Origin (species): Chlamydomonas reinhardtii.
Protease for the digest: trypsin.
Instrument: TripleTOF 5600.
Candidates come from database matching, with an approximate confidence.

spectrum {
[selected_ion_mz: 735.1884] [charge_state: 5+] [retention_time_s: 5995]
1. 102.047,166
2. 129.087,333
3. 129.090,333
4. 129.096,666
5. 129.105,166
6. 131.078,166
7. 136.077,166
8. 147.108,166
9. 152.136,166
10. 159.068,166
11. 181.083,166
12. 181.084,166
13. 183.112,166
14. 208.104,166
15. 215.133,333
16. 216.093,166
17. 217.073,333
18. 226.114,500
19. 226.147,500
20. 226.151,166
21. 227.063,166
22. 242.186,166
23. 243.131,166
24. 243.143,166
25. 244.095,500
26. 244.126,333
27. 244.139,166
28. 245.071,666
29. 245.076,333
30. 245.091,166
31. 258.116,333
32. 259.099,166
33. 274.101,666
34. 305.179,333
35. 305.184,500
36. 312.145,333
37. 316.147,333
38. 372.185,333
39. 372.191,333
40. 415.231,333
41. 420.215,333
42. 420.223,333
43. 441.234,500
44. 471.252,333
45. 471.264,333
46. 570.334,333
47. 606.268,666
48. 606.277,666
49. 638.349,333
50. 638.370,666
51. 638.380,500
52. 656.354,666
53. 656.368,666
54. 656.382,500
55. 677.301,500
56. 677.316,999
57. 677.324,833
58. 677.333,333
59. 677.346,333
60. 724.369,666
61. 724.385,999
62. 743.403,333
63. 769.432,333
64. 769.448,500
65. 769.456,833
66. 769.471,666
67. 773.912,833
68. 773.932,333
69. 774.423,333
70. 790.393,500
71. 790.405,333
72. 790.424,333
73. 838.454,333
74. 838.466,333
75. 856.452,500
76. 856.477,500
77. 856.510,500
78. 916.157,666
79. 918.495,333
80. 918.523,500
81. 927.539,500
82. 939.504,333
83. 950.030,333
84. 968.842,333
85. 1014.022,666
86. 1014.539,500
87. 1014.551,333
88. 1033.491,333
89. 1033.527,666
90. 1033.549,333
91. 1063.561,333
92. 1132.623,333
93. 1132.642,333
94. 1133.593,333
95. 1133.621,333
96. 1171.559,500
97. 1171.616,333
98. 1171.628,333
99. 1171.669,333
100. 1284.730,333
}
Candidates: {"KPTLESLSADELEELKNEVVSEVVDKIAGEDGTK": "fairly high, 90%"}
Chemical formula: C157H263N39O61; Precursor error: +10.3 ppm; Stretches of unproven order: K1-P2, T3-S6, D10-E11, L12-E18, S21-V24, G29-E30, G32-K34
Peak identities:
- 129.105: y1-H2O
- 226.151: b2
- 305.184: y3
- 372.191: internal KNE
- 420.215: y4
- 420.223: b8-NH3++
- 606.277: y6
- 638.349: b6-H2O
- 656.368: b6
- 677.316: y7
- 724.369: y14++
- 769.448: b7
- 773.912: y15++
- 790.393: y8
- 838.466: b8-H2O
- 856.477: b8
- 918.495: y9
- 927.539: b9
- 1014.022: b18++
- 1033.527: y10
- 1063.561: b19++
- 1171.616: b11